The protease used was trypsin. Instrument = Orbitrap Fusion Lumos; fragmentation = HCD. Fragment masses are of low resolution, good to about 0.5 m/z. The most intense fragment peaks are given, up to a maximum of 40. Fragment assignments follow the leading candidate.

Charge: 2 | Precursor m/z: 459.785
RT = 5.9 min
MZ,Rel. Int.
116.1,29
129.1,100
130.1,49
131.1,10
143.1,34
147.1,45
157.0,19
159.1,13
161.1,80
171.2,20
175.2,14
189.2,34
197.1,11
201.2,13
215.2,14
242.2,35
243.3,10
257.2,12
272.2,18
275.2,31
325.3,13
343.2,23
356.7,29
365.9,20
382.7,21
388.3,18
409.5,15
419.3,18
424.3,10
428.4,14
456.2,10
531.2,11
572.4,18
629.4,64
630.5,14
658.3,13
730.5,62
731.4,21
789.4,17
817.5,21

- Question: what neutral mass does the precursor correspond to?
  917.555 Da, found by subtracting 1.00728 from the m/z and multiplying the difference by 2.

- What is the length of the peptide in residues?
  Its length is 9 residues.

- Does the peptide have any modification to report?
  No modifications to list.

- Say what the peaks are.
  147.1: y1 +K; 275.2: y2 +K; 388.3: y3 +L; 572.4: y5 +LA; 629.4: y6 +G; 730.5: y7 +T; 365.9: y7^2; 817.5: y8 +S; 409.5: y8^2; 189.2: b2 +TS; 531.2: b6; 129.1: y1-H2O; 257.2: y2-H2O; 171.2: b2-H2O; 272.2: b3-H2O; 161.1: a2; 630.5: y6 iso1; 731.4: y7 iso1

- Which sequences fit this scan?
  TSTGLALKK
Conf.: 0.99